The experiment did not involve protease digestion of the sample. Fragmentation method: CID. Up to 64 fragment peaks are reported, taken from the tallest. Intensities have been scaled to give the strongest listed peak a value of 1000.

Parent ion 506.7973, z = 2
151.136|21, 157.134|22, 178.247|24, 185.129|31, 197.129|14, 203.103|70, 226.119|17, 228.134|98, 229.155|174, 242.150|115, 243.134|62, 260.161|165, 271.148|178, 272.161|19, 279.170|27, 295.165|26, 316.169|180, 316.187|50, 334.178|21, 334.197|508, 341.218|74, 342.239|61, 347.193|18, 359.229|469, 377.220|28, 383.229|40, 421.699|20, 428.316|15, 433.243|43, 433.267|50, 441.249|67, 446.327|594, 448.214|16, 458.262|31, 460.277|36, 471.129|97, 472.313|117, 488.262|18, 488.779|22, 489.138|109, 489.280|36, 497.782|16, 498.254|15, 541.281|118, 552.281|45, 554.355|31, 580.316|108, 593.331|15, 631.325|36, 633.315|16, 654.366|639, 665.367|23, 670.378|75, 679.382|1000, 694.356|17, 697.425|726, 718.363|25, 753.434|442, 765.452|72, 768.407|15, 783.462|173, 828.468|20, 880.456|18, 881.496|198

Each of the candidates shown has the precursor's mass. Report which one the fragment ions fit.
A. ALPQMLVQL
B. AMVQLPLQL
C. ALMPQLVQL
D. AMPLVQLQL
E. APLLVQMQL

C = ALMPQLVQL. b and y ion matches: 9 for A, 3 for B, 11 for C, 3 for D and 3 for E.

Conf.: high
Annotated peaks: a2+ (157.134), b2+ (185.129), int. PQ (226.119), int. VQ (228.134), y2-H2O+ (242.150), y2-NH3+ (243.134), y2+ (260.161), b3+ (316.169), y3-H2O+ (341.218), y3+ (359.229), y4+ (472.313), b5+ (541.281), b6+ (654.366), y6+ (697.425), b7+ (753.434), y7+ (828.468), b8+ (881.496)
Probable co-eluting peptide: AYIGFIQSL, 2+, precursor 506.28. Ions: y3+ (347.193), y4+ (460.277), b5+ (552.281), b6+ (665.367), b8+ (880.456)